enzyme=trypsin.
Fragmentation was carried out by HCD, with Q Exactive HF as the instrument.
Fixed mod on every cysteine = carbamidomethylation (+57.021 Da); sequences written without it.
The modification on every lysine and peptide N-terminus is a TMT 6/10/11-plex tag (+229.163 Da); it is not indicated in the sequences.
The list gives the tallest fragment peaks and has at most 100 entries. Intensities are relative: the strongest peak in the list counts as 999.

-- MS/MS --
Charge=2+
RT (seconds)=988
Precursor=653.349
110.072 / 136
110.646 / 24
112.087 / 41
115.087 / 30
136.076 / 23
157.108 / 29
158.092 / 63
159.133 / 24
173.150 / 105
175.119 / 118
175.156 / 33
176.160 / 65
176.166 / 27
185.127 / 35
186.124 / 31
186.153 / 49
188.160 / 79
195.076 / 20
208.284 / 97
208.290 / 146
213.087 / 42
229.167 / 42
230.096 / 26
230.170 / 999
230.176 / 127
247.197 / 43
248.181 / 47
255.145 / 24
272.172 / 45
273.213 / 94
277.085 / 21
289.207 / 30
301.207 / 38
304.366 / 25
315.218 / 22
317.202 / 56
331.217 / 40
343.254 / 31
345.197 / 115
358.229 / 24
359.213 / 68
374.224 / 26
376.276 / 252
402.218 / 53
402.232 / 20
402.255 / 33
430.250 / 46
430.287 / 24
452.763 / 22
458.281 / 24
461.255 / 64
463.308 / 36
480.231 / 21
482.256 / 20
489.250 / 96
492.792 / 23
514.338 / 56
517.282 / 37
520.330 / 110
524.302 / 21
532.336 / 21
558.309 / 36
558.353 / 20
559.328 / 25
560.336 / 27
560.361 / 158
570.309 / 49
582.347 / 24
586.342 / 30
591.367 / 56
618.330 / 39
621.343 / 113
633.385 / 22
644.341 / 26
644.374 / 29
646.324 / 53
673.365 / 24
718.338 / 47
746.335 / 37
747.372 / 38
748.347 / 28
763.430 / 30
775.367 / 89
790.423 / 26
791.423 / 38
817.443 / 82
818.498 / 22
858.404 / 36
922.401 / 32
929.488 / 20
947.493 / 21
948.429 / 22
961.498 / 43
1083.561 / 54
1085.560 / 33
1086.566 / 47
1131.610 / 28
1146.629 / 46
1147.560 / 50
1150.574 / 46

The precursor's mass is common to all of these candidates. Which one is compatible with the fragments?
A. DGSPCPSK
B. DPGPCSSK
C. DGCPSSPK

The answer is A, DGSPCPSK. The counts of b and y ions that match are 9 for A, 4 for B and 6 for C.

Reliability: 98%
Peaks accounted for: 230.170 [whole tag], 317.202 [a1], 345.197 [b1], 374.224 [a2], 376.276 [y1], 402.218 [b2], 461.255 [a3], 463.308 [y2], 489.250 [b3], 560.361 [y3], 644.341 [precursor-H2O^2], 718.338 [a5], 746.335 [b5], 817.443 [y5], 961.498 [y7]